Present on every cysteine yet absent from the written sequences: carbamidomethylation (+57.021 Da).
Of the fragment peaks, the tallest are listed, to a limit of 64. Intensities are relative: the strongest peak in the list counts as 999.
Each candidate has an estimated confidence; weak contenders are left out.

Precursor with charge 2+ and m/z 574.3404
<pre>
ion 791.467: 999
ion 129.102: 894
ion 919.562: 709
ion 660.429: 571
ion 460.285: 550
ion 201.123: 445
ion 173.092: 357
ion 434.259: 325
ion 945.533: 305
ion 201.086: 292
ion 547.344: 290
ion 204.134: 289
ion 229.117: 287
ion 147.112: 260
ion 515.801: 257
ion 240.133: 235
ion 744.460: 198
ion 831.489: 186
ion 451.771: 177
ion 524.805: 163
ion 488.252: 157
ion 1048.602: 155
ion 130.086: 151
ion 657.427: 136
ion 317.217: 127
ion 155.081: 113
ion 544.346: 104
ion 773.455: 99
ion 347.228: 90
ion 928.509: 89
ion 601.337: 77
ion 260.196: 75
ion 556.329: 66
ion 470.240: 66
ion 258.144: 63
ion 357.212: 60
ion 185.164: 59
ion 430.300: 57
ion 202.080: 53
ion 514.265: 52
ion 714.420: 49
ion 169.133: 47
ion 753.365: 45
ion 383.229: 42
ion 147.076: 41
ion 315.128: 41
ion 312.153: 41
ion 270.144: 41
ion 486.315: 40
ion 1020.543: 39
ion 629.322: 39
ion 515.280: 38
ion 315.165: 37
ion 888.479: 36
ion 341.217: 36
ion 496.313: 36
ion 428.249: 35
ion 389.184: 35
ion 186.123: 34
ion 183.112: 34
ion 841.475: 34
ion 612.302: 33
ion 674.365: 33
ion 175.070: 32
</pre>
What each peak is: 147.11 is y1, 260.20 is y2, 347.23 is y3, 434.26 is y4, 547.34 is y5, 660.43 is y6, 791.47 is y7, 919.56 is y8, 460.29 is y8 2+, 1048.60 is y9, 524.81 is y9 2+, 229.12 is b2, 357.21 is b3, 488.25 is b4, 601.34 is b5, 714.42 is b6, 888.48 is b8, 129.10 is y1-H2O, 130.09 is y1-NH3, 773.46 is y7-H2O, 451.77 is y8-NH3 2+, 515.80 is y9-H2O 2+, 470.24 is b4-H2O, 201.12 is a2, 147.08 is int. SS-CO, 175.07 is int. SS, 240.13 is int. EK-H2O, 258.14 is int. EK, 389.18 is int. EKM
Candidates:
1. VEKMLISSIK (99%)
Modified residues: none | Precursor error: -1.7 ppm | Explained intensity: 70% | Cleavages seen: 9 of 9 | From protein: Inositol monophosphatase 1 (IMPA1, P29218) | Taxon: Homo sapiens | Stretches of unproven order: none

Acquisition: Organism(s): Homo sapiens. Proteolytic enzyme: trypsin. How were the ions fragmented? By HCD.